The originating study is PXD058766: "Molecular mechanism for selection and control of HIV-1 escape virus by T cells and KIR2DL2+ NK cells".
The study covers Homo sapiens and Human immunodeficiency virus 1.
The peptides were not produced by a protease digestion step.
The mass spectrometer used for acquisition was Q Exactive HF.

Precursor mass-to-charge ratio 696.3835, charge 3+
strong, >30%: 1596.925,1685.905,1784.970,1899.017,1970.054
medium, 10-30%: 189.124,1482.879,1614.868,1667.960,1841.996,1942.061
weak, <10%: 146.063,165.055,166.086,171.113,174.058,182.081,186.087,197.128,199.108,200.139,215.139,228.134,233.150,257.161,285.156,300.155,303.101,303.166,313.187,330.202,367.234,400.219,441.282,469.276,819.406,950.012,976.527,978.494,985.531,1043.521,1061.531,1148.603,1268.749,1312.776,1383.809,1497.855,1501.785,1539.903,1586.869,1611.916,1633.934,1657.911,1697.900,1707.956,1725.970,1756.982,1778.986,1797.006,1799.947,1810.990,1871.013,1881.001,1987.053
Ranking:
1) [Acetyl]-MEPSSKKLTGRLMLAVGGAV - probable
PTMs: acetylation on the N-terminus | Chemical formula: C90H159N25O27S2 | Precursor error: +0.4 ppm | Matched intensity: 69% | Bond coverage: 9 of 19 | From protein: Solute carrier family 2, facilitated glucose transporter member 1 (SLC2A1, P11166) | Organism: Homo sapiens | Measured neutral mass: 2086.129 Da | Order not shown by the fragments: P3-M13
Fragment assignments:
189.124	y2
303.166	y4
174.058	b1
303.101	b2
1501.785	b13
1614.868	b14
1685.905	b15
1784.970	b16
1841.996	b17
1899.017	b18
950.012	b18²⁺
1970.054	b19
985.531	b19²⁺
171.113	y2-H2O
228.134	y3-H2O
285.156	y4-H2O
1881.001	b18-H2O
976.527	b19-H2O²⁺
146.063	a1
1586.869	a14
1657.911	a15
1756.982	a16
1871.013	a18
1942.061	a19
186.087	internal GGA
197.128	internal LT-H2O
215.139	internal LT
400.219	internal PSSK